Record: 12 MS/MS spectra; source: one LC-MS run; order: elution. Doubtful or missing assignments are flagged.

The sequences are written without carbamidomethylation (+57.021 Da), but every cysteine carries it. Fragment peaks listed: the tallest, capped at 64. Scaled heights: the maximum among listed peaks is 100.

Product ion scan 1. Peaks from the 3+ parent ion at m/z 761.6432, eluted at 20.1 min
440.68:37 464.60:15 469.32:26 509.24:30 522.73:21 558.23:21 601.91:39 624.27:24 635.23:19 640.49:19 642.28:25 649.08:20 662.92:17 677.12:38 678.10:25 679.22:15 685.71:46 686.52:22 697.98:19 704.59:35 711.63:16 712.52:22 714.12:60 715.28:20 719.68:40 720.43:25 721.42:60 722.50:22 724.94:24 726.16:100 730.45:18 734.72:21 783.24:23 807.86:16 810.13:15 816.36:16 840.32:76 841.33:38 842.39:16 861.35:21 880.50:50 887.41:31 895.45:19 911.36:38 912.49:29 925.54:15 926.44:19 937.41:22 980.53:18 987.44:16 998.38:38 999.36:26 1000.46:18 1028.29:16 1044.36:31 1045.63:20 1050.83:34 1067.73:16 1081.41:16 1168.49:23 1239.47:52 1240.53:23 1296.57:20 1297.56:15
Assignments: 522.73 [y9 2+]; 558.23 [y10 2+]; 601.91 [y11 2+]; 649.08 [b12 2+]; 711.63 [y13 2+]; 861.35 [b7]; 887.41 [b16 2+]; 987.44 [y8]; 1044.36 [y9]; 1081.41 [b9]; 1168.49 [b10]; 1239.47 [b11]; 1240.53 [b11 13C]; 1296.57 [b12]; 1297.56 [b12 13C]
Best match: KEDSCQLGYSAGPCM(diox)GM(ox)TSR [unlikely, 35%]; alternatively none of these [likely, 65%]

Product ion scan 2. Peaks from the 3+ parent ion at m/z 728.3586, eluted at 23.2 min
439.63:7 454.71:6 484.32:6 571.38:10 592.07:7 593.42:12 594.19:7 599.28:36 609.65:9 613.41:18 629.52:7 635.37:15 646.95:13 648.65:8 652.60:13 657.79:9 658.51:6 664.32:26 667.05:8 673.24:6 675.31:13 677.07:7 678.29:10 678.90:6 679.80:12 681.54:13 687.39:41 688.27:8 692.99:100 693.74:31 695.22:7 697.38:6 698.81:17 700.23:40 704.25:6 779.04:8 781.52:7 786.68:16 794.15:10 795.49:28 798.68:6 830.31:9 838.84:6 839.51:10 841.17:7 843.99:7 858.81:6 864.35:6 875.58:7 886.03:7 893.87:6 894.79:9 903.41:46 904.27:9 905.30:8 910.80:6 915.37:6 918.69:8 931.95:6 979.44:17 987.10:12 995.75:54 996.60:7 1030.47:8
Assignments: 592.07 [b10 2+]; 593.42 [y6]; 635.37 [b11 2+]; 678.90 [b12 2+]; 693.74 [b19 3+]; 839.51 [b15 2+]; 903.41 [b16 2+]; 931.95 [b17 2+]; 987.10 [b18-H2O 2+]; 995.75 [b18 2+]
Best match: QTRPILKEQ(deam)SSSSFSQGQSS [unlikely, 30%]; alternatively Q(deam)TRPILKEQSSSSFSQGQSS [unlikely, 30%]; alternatively QTRPILKEQSSSSFSQ(deam)GQSS [unlikely, 5%]; alternatively QTR(cit)PILKEQSSSSFSQGQSS [unlikely, 5%]; alternatively none of these [unlikely, 30%]

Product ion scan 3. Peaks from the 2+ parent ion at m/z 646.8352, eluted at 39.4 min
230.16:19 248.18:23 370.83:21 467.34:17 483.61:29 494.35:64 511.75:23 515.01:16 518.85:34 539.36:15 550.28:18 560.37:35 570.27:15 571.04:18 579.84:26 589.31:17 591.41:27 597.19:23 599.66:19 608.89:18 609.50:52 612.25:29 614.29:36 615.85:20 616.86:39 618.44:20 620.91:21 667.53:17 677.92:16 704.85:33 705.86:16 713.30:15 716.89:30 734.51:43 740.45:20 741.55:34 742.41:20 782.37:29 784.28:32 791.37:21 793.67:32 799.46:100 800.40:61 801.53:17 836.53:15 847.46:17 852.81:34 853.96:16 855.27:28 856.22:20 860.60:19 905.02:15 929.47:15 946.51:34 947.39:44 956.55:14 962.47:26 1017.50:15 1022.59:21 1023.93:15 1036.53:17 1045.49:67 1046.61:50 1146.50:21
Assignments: 230.16 [y2-H2O]; 248.18 [y2]; 494.35 [y4]; 591.41 [y5-H2O]; 609.50 [y5]; 782.37 [b7-NH3]; 793.67 [y7]; 799.46 [b7]; 800.40 [b7 13C]; 929.47 [b8-NH3]; 946.51 [b8]; 1022.59 [y9]; 1045.49 [b9]; 1046.61 [b9 13C]; 1146.50 [b10]
Best match: NRN(deam)NALDFVTK [unlikely, 35%]; alternatively N(deam)RNNALDFVTK [unlikely, 35%]; alternatively NRNN(deam)ALDFVTK [unlikely, 30%]

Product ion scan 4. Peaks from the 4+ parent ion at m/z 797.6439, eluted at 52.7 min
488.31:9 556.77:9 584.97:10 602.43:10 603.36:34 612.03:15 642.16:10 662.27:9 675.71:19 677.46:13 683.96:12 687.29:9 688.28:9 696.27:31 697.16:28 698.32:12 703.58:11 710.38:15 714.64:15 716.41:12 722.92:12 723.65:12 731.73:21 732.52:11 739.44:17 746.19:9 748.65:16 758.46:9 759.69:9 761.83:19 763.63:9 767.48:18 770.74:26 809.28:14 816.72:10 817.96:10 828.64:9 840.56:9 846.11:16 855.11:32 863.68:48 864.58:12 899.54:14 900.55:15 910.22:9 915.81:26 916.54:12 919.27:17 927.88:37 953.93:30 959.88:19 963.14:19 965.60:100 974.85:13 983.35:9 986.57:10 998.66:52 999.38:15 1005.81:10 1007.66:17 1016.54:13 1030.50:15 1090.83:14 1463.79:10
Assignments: 488.31 [y4]; 603.36 [y5]; 612.03 [b11 2+]; 710.38 [b6]; 716.41 [y6]; 863.68 [b15 2+]; 899.54 [y8-NH3]; 916.54 [y8]; 927.88 [y24 3+]; 965.60 [y25 3+ or b26 3+]; 998.66 [y26 3+]; 1007.66 [b9]
Best match: GHVLFRPTVSQQQSCPTCSTSLLN(deam)GHFK [probable, 90%]; alternatively GHVLFRPTVSQQQSCPTCSTSLLNGHFK picked at isotope +1 [unlikely, 5%]
Error: +4.0 ppm

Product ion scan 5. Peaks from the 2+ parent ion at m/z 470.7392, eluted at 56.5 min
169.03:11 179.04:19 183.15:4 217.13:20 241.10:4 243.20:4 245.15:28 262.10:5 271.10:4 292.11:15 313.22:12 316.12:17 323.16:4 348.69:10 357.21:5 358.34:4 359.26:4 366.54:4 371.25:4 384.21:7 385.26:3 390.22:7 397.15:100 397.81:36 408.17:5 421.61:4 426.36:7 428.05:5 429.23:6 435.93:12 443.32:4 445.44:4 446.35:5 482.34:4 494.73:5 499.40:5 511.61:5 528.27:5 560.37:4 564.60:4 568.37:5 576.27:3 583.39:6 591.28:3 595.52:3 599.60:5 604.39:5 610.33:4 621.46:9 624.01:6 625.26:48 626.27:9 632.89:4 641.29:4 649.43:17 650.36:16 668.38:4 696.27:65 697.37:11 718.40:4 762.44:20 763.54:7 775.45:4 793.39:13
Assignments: 179.04 [y1]; 217.13 [a2]; 245.15 [b2]; 292.11 [y2]; 313.22 [y5 2+]; 316.12 [b3]; 348.69 [y6 2+]; 397.15 [y7 2+]; 429.23 [y3]; 528.27 [y4]; 625.26 [y5]; 626.27 [y5 13C]; 649.43 [b6]; 696.27 [y6]; 697.37 [y6 13C]; 762.44 [b7]; 763.54 [b7 13C]; 793.39 [y7]
Best match: FPAPVHIC [confident, 99%]
Error: +0.2 ppm

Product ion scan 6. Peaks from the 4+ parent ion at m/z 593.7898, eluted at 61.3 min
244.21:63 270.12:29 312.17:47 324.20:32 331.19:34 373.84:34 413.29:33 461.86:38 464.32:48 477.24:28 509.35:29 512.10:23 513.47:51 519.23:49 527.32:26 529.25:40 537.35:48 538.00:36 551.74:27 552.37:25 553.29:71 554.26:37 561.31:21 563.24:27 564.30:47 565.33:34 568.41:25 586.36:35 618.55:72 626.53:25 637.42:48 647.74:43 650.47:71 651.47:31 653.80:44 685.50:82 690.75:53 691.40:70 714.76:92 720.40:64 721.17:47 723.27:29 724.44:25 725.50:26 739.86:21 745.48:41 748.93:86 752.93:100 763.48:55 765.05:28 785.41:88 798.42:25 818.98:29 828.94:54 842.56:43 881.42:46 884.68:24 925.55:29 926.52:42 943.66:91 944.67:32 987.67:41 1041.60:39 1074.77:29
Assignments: none
Best match: no peptide assigned

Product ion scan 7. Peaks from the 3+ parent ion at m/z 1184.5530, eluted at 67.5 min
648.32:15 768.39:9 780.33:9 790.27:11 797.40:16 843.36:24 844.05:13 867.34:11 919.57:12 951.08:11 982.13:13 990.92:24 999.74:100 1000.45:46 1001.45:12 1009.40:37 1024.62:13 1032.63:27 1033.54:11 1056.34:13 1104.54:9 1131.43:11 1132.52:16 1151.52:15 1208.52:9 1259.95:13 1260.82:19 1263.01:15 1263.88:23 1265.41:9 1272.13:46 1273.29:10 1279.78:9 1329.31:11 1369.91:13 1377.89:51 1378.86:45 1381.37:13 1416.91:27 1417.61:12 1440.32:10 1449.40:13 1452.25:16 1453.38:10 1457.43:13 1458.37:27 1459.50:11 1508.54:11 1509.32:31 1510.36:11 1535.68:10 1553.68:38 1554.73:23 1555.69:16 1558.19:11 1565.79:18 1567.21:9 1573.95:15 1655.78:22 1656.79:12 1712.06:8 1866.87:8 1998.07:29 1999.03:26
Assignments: 648.32 [y6]; 780.33 [b6-NH3]; 797.40 [b6]; 843.36 [y16 2+]; 919.57 [y9]; 999.74 [y19 2+]; 1009.40 [b8]; 1032.63 [y10]; 1033.54 [y10 13C]; 1151.52 [b9-H2O]; 1260.82 [b22 2+]; 1272.13 [y24 2+]; 1377.89 [y26 2+]; 1417.61 [b25 2+]; 1458.37 [y27 2+]; 1535.68 [b13-H2O]; 1553.68 [b13]; 1554.73 [b13 13C]; 1655.78 [y30 2+]; 1866.87 [b16]
Best match: KIYMTCPDCPSSIPTDSSN(deam)HQVLEAATESLAK [likely, 70%]; alternatively KIYMTCPDCPSSIPTDSSNHQ(deam)VLEAATESLAK [unlikely, 10%]; alternatively none of these [unlikely, 20%]

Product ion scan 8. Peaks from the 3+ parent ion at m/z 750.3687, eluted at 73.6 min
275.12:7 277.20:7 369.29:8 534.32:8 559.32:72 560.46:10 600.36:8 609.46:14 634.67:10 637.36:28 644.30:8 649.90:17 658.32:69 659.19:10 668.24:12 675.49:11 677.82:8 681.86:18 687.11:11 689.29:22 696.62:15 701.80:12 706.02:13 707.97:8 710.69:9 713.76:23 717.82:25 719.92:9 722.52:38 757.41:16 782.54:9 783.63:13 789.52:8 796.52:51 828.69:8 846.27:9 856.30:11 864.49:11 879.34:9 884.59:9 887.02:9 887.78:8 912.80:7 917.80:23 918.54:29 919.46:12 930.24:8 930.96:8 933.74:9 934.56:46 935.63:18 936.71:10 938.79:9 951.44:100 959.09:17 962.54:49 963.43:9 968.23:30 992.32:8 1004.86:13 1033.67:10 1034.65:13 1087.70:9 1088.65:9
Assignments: none
Best match: unassigned

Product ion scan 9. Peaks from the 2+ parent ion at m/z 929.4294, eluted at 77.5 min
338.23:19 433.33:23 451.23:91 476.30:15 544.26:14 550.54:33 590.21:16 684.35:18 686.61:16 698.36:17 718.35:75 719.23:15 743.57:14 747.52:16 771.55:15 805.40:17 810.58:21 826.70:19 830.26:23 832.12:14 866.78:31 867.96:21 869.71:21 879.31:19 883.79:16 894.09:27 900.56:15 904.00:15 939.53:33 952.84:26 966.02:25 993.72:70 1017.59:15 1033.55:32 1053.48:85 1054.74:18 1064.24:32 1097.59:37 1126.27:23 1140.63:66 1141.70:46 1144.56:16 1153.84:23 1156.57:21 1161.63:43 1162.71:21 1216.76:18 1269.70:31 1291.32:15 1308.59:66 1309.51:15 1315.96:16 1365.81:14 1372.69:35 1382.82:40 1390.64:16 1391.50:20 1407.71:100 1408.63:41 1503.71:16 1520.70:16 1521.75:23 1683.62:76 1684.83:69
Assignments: 338.23 [y2]; 433.33 [y3-H2O]; 451.23 [y3]; 476.30 [b4]; 550.54 [y4]; 590.21 [b5]; 718.35 [b6]; 719.23 [b6 13C]; 747.52 [y12 2+]; 805.40 [b7]; 939.53 [y7]; 1033.55 [b9]; 1053.48 [y8]; 1140.63 [y9]; 1141.70 [y9 13C]; 1144.56 [b10-NH3]; 1161.63 [b10]; 1162.71 [b10 13C]; 1308.59 [b11]; 1309.51 [b11 13C]; 1365.81 [y11-NH3]; 1382.82 [y11]; 1390.64 [b12-NH3]; 1407.71 [b12]; 1408.63 [b12 13C]; 1503.71 [b13-NH3]; 1520.70 [b13]; 1683.62 [b14]
Best match: YNSQ(-nh3)NQSNNQFVLYR [unlikely, 25%]; alternatively YN(-nh3)SQNQSNNQFVLYR [unlikely, 25%]; alternatively YNSQN(-nh3)QSNNQFVLYR [unlikely, 15%]; alternatively YNSQNQ(-nh3)SNNQFVLYR [unlikely, 5%]; alternatively none of these [unlikely, 30%]

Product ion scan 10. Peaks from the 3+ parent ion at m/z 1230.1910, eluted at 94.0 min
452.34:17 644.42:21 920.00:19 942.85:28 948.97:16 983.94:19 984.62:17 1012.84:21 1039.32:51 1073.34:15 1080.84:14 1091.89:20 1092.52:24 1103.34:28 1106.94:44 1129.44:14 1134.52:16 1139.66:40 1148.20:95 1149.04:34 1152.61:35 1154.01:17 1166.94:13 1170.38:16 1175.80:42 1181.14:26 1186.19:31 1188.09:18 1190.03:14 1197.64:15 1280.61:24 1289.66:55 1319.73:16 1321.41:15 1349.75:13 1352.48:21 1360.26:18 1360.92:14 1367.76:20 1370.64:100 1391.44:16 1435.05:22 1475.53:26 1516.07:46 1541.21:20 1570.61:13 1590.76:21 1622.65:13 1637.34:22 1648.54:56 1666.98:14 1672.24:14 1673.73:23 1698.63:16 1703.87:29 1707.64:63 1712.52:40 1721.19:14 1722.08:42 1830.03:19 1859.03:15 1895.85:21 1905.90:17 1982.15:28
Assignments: none
Best match: unidentified

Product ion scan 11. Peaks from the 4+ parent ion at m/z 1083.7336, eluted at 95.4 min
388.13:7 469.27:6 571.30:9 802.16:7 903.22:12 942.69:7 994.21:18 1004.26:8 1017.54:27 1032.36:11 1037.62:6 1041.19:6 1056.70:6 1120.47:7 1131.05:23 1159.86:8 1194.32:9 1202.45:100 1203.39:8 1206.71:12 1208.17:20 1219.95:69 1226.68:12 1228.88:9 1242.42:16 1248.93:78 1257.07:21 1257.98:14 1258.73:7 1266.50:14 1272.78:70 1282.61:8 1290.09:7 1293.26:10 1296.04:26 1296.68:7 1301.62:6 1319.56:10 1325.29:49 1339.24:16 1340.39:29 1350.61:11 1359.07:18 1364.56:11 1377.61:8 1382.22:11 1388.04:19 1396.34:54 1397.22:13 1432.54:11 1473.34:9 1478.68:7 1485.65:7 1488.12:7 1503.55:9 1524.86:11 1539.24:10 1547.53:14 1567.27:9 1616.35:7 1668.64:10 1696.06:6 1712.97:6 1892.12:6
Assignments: 469.27 [y4-H2O]; 942.69 [b11]; 1219.95 [y32 3+ or b25-H2O 2+]; 1228.88 [b25 2+]; 1248.93 [y33 3+]; 1282.61 [y11-NH3]; 1293.26 [b26 2+]; 1296.04 [y35 3+]; 1325.29 [y36 3+]; 1616.35 [y27 2+]
Best match: GISTSAASPAVGTVGMDMDEDDDFSKWNFYYSPQSSPDKK picked at isotope +1 [possible, 60%]; alternatively none of these [possible, 40%]

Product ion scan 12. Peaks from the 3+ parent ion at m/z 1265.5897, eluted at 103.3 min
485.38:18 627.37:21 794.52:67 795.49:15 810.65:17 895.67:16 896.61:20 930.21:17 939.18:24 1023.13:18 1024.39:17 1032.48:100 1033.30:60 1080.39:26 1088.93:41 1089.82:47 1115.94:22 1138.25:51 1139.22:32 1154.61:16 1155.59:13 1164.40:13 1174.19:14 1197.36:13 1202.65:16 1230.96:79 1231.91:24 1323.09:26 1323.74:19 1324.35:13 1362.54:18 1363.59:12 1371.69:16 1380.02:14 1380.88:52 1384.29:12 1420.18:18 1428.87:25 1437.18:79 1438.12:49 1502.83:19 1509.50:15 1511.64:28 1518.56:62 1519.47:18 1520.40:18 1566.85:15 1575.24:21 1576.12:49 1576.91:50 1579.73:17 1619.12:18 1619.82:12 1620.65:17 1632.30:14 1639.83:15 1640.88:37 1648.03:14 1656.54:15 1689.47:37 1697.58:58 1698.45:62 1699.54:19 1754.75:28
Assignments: 485.38 [y3]; 627.37 [b6-H2O or y11 2+]; 794.52 [y6]; 795.49 [y6 13C]; 1032.48 [y19 2+]; 1088.93 [y20 2+]; 1138.25 [y21 2+]; 1154.61 [y10]; 1155.59 [y10 13C]; 1174.19 [y22 2+]; 1230.96 [y23 2+]; 1323.09 [y25 2+]; 1380.02 [y26 2+]; 1437.18 [y27 2+]; 1518.56 [y28 2+]; 1566.85 [y29-H2O 2+]; 1576.12 [y29 2+]; 1620.65 [y14]; 1697.58 [y31 2+]; 1754.75 [y32 2+]
Best match: GMVLDENYNNLANAVISVSGIN(deam)HDVTSGDHGDYFR [likely, 75%]; alternatively none of these [unlikely, 25%]

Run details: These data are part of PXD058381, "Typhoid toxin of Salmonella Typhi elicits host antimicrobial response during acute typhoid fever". Source organism: Homo sapiens. Experimental condition: material: blood plasma, immunodepleted of 14 abundant proteins. The digestion used trypsin. Fragmentation by CID; spectra measured on LTQ Orbitrap Elite. Fragments were measured at unit resolution, so match them within 0.5 m/z.